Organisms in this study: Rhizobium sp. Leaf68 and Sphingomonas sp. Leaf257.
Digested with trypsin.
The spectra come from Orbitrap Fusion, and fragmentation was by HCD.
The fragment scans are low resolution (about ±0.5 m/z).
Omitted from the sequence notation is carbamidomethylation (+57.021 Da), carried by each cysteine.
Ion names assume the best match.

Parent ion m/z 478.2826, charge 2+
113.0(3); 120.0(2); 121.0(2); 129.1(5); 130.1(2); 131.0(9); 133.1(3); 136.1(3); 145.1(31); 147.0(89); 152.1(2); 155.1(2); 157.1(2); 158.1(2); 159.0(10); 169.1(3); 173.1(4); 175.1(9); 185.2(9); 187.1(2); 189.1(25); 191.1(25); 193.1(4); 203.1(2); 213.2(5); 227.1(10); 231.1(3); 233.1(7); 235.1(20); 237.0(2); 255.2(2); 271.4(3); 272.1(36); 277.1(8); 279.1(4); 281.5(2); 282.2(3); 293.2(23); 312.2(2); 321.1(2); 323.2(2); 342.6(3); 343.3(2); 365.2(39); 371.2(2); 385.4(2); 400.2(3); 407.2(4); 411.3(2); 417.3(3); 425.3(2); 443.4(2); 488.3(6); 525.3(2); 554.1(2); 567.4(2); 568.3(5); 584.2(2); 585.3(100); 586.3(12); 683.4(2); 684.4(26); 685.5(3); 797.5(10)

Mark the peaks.
175.1	y1
417.3	y3
488.3	y4
585.3	y5
293.2	y5++
684.4	y6
797.5	y7
159.0	b2
272.1	b3
371.2	b4
158.1	y1-NH3
400.2	y3-NH3
567.4	y5-H2O
568.3	y5-NH3
131.0	a2
586.3	y5 iso1
685.5	y6 iso1

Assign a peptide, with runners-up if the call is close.
1. SAIVPALER (confidence 99%)